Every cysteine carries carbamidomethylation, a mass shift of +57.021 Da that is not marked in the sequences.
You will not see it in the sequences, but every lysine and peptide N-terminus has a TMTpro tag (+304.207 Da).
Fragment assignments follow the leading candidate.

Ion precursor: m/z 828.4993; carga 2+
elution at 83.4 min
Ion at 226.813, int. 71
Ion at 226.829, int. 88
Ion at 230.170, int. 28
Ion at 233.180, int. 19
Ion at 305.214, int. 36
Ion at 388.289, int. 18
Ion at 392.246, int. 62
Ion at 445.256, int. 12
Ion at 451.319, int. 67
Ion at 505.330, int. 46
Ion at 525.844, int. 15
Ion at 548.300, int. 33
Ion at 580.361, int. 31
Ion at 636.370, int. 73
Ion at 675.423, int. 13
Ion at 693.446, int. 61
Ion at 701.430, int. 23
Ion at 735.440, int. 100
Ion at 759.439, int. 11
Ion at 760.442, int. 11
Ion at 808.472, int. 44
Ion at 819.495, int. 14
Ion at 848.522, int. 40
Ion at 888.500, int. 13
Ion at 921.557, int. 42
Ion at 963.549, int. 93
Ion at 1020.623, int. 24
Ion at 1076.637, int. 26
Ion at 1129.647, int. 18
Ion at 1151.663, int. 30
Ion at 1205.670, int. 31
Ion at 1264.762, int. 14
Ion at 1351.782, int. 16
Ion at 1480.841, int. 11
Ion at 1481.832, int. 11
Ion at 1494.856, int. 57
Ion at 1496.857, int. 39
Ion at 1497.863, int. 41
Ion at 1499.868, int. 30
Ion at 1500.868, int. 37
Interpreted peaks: whole tag = 305.214, b1 = 392.246, y1 = 451.319, b2 = 505.330, y2 = 580.361, b3 = 636.370, y3 = 693.446, b4 = 735.440, y4 = 808.472, parent-H2O 2+ = 819.495, b5 = 848.522, y5 = 921.557, b6 = 963.549, y6 = 1020.623, b7 = 1076.637, y7 = 1151.663, b8 = 1205.670
Rank 1: SIMVLDLEK
ID confidence: 99%
Formula: C62[13C]14H132N12[15N]4O21S | Monoisotopic mass: 1654.9825 Da | Error: +0.9 ppm | Cleavages seen: 8 of 8 | Organism: Bdellovibrio bacteriovorus

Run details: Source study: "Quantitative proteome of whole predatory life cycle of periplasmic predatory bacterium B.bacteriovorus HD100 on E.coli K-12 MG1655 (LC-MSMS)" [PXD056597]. Taxonomy: Bdellovibrio bacteriovorus HD100. Experimental condition: strain: HD100 and K-12 MG1655; material: cell pellet; genotype: wild type; medium: Ca/HEPES buffer. Digested with trypsin. Analysis was carried out on Orbitrap Fusion Lumos.